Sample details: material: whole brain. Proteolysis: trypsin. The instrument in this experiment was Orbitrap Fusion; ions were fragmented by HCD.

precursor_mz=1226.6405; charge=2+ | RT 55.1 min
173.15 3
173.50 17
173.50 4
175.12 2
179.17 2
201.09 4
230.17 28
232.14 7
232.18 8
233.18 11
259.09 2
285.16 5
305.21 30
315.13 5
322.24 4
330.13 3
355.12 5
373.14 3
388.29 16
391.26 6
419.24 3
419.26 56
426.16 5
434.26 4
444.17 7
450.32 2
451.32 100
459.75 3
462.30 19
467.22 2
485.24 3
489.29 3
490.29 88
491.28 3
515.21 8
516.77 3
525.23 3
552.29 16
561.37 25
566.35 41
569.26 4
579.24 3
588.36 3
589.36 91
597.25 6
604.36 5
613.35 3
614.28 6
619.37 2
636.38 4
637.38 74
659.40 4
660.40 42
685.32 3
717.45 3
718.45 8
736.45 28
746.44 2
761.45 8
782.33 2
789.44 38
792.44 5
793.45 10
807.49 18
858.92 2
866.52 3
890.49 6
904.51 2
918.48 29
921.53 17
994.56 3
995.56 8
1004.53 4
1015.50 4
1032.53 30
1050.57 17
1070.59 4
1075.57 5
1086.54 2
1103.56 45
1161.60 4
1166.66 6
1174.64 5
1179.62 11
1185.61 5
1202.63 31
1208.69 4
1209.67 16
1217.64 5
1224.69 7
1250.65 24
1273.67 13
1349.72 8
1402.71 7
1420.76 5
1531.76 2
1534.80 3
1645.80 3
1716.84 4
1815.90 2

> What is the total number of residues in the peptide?
Peptide length = 18 residues.

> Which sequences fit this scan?
(tmtpro)-NAVAEENAVAEENAVADK(tmtpro) (confidence 0.99)

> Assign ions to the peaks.
201.09 -> internal AE, 259.09 -> internal EE, 285.16 -> internal NAV, 305.21 -> intact tag, 315.13 -> internal ENA, 330.13 -> internal AEE, 355.12 -> internal EEN-H2O, 373.14 -> internal EEN, 391.26 -> a1, 419.26 -> b1, 444.17 -> internal AEEN, 451.32 -> y1, 462.30 -> a2, 490.29 -> b2, 561.37 -> a3, 566.35 -> y2, 589.36 -> b3, 619.37 -> y3-H2O, 637.38 -> y3, 660.40 -> b4, 736.45 -> y4, 761.45 -> a5, 789.44 -> b5, 807.49 -> y5, 890.49 -> a6, 904.51 -> y6-NH3, 918.48 -> b6, 921.53 -> y6, 1004.53 -> a7, 1015.50 -> b7-NH3, 1032.53 -> b7, 1050.57 -> y7, 1075.57 -> a8, 1086.54 -> b8-NH3, 1103.56 -> b8, 1161.60 -> y8-H2O, 1174.64 -> a9, 1179.62 -> y8, 1185.61 -> b9-NH3, 1202.63 -> b9, 1217.64 -> parent-H2O²⁺, 1250.65 -> y9, 1273.67 -> b10, 1349.72 -> y10, 1402.71 -> b11, 1420.76 -> y11, 1531.76 -> b12, 1534.80 -> y12, 1645.80 -> b13, 1716.84 -> b14, 1815.90 -> b15

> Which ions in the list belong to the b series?
b1, b2, b3, b4, b5, b6, b7, b8, b9, b10, b11, b12, b13, b14 and b15.

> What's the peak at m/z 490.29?
m/z: 490.29 | Ion: b2 | Description: the first 2 residues (NA), charge 1+